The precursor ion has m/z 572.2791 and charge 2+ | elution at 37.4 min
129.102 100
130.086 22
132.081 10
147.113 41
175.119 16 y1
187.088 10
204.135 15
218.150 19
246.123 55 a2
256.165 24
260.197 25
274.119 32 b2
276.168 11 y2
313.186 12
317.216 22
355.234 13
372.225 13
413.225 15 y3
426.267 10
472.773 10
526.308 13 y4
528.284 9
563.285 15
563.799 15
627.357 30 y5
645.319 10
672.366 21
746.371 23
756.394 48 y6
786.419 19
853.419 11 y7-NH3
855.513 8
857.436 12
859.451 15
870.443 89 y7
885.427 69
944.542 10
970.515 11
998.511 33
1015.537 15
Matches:
  SWNETLHTR | 99%
Modifications: none | Chemical formula: C49H74N16O16 | Precursor error: -2.8 ppm | Bonds covered: 7 of 8 | Species: Cricetulus griseus | Residues whose order the peaks leave open: S1-W2

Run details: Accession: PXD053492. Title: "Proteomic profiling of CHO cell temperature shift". The sample derives from Cricetulus griseus. The study asks how lowering culture temperature changes the proteome of a monoclonal antibody-producing CHO-K1 cell line. Shake-flask cultures were grown at 37 °C, and after 48 h some flasks were shifted to 31 °C while the others stayed at 37 °C. Cells were sampled for label-free LC-MS/MS proteomics. The peptides result from digestion with trypsin. MS instrument: Orbitrap Eclipse | fragmentation: HCD.